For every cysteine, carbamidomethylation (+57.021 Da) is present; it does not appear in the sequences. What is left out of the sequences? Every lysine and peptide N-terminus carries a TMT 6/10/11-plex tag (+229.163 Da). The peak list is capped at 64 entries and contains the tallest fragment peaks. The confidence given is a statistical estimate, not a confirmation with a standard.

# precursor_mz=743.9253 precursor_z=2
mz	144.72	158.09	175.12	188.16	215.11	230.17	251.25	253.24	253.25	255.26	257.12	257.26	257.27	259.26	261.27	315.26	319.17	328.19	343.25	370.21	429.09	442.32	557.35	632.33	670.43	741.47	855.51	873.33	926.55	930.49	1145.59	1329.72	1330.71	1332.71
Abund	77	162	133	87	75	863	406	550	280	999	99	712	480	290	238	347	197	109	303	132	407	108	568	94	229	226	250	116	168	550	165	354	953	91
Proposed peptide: LVDLANALESGR
Estimated confidence: 99%
Mods: only the fixed ones; Chemical formula: C61[13C]4H112N17[15N]O21; Share of listed intensity explained: 43%; Cleavages seen: 9 of 11; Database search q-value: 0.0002; Stretches of unproven order: L8-E9, S10-G11
Identified fragments: y1 = 175.12, y3 = 319.17, y6 = 632.33, y9 = 930.49, b1 = 343.25, b2 = 442.32, b3 = 557.35, b4 = 670.43, b5 = 741.47, b6 = 855.51, b7 = 926.55, y1-NH3 = 158.09, y2-NH3 = 215.11, a1 = 315.26, internal ANA = 257.12, internal VDL = 328.19, internal LANA = 370.21, whole tag = 230.17

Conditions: Sample species: Cyprinodon variegatus. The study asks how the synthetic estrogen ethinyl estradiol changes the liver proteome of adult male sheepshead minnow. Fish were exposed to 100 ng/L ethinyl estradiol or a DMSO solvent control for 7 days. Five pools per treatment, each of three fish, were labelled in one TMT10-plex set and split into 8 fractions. Sample conditions: run type: fraction series; material: liver; sex: male; TMT mix: 5 ethinyl estradiol 100 ng/L pools and 5 solvent control (DMSO) pools; time: 7 days exposure. The sample was digested using trypsin. Acquisition was done on LTQ Orbitrap Elite.